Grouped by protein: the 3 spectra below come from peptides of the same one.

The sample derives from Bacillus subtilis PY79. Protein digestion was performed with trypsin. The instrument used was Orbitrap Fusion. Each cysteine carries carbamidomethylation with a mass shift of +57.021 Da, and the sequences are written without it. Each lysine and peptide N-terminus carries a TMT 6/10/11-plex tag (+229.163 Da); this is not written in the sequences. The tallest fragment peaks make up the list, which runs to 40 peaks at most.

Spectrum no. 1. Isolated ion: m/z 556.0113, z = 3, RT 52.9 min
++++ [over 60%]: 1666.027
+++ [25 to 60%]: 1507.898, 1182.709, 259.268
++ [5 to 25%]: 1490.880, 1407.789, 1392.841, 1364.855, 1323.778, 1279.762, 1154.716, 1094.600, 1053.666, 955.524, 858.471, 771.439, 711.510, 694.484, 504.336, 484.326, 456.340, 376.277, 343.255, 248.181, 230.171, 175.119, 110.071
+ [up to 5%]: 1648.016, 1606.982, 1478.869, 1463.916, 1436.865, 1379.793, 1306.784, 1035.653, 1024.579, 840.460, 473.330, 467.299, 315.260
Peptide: ILVRPSGTEPLVR, probability 0.99
Peaks accounted for: 175.119 [y1]; 484.326 [y4]; 771.439 [y7]; 858.471 [y8]; 955.524 [y9]; 1323.778 [y12]; 343.255 [b1]; 456.340 [b2]; 711.510 [b4]; 1053.666 [b8]; 1182.709 [b9]; 1279.762 [b10]; 1392.841 [b11]; 467.299 [y4-NH3]; 840.460 [y8-H2O]; 1094.600 [y10-NH3]; 694.484 [b4-NH3]; 1035.653 [b8-H2O]; 315.260 [a1]; 1154.716 [a9]; 1364.855 [a11]; 1666.027 [parent]; 230.171 [intact tag]

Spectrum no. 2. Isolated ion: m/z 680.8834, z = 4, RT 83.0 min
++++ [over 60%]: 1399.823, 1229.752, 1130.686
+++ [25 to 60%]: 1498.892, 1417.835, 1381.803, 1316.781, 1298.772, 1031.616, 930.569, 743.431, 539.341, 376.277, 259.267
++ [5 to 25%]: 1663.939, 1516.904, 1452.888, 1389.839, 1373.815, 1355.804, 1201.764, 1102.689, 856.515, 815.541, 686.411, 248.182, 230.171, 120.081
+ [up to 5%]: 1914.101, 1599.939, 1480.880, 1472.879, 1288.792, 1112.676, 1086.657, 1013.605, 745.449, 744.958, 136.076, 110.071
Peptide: LKDDTVVSTVM(ox)SNLGFYK, probability 0.99
Peaks accounted for: 376.277 [y1]; 539.341 [y2]; 686.411 [y3]; 743.431 [y4]; 856.515 [y5]; 815.541 [b3]; 930.569 [b4]; 1031.616 [b5]; 1130.686 [b6]; 1229.752 [b7]; 1316.781 [b8]; 1417.835 [b9]; 1516.904 [b10]; 1663.939 [b11]; 1013.605 [b5-H2O]; 1112.676 [b6-H2O]; 1298.772 [b8-H2O]; 1399.823 [b9-H2O]; 1498.892 [b10-H2O]; 1599.939 [b11-CH4SO]; 1914.101 [b14-CH4SO]; 1102.689 [a6]; 1201.764 [a7]; 1288.792 [a8]; 1389.839 [a9]; 120.081 [imm(F)]; 136.076 [imm(Y)]; 230.171 [intact tag]

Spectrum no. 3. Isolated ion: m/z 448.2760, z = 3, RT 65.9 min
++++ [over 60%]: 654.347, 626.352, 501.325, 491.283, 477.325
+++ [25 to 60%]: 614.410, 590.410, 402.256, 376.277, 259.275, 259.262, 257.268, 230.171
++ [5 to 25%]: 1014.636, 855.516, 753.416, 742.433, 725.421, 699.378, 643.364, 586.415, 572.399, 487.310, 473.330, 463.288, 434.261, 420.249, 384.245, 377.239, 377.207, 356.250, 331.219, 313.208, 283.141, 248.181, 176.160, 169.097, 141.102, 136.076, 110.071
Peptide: FGGYVLTK, probability 0.99
Peaks accounted for: 376.277 [y1]; 477.325 [y2]; 590.410 [y3]; 377.239 [b1]; 434.261 [b2]; 491.283 [b3]; 654.347 [b4]; 753.416 [b5]; 572.399 [y3-H2O]; 463.288 [a3]; 626.352 [a4]; 725.421 [a5]; 136.076 [imm(Y)]; 230.171 [intact tag]

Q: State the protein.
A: Phosphoglucosamine mutase (glmM, O34824).

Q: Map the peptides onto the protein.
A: FGGYVLTK (29-36), LKDDTVVSTVMSNLGFYK (275-292), ILVRPSGTEPLVR (407-419).

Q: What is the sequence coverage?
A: Residues covered: 39; residues in the protein: 448; coverage: 9%.